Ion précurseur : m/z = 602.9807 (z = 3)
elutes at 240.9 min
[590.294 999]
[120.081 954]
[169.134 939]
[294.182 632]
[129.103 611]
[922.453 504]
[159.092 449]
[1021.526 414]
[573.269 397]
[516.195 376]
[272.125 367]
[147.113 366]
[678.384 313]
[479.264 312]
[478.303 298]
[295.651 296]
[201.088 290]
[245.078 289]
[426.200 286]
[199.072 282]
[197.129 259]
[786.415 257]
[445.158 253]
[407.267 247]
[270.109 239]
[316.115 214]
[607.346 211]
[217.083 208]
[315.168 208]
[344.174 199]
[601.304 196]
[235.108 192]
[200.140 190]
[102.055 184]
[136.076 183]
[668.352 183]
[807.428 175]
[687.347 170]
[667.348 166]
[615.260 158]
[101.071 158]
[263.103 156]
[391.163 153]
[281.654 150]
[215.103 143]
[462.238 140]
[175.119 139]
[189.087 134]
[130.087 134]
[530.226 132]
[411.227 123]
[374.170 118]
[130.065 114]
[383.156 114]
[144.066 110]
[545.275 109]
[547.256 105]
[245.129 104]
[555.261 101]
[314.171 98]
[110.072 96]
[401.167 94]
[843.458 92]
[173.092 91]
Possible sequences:
- AKDFQPVVDEAEALFK	99%
Modifications: none; Cleavages seen: 14 of 15; Stretches of unproven order: A1-K2
Annotation: 147.113 [y1] | 294.182 [y2] | 407.267 [y3] | 478.303 [y4] | 607.346 [y5] | 678.384 [y6] | 807.428 [y7] | 922.453 [y8] | 1021.526 [y9] | 200.140 [b2] | 315.168 [b3] | 462.238 [b4] | 590.294 [b5] | 295.651 [b5++] | 687.347 [b6] | 344.174 [b6++] | 786.415 [b7] | 129.103 [y1-H2O] | 130.087 [y1-NH3] | 573.269 [b5-NH3] | 169.134 [int. PV-CO] | 173.092 [int. EA-CO] | 197.129 [int. PV] | 201.088 [int. EA] | 215.103 [int. VD] | 217.083 [int. DE-CO] | 235.108 [int. DF-CO] | 245.078 [int. DE] | 263.103 [int. DF] | 272.125 [int. AEA] | 314.171 [int. VVD] | 316.115 [int. DEA] | 391.163 [int. DFQ] | 401.167 [int. EAEA] | 411.227 [int. PVVD] | 445.158 [int. DEAE] | 101.071 [Q immonium] | 102.055 [E immonium] | 120.081 [F immonium]

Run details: Re-analysis of ten public label-free fecal metaproteomics datasets from healthy adults across several countries, aiming to define core and variable gut microbial functions and taxon contributions to metabolic pathways. Results are rank-based or averaged across datasets because preparation and analytical methods differ. Recorded for this sample: organism: human gut metagenome; material: feces; clinical group: healthy. Peptides were generated by digestion with trypsin. Instrument used: orbitrap. Fragmentation used: HCD.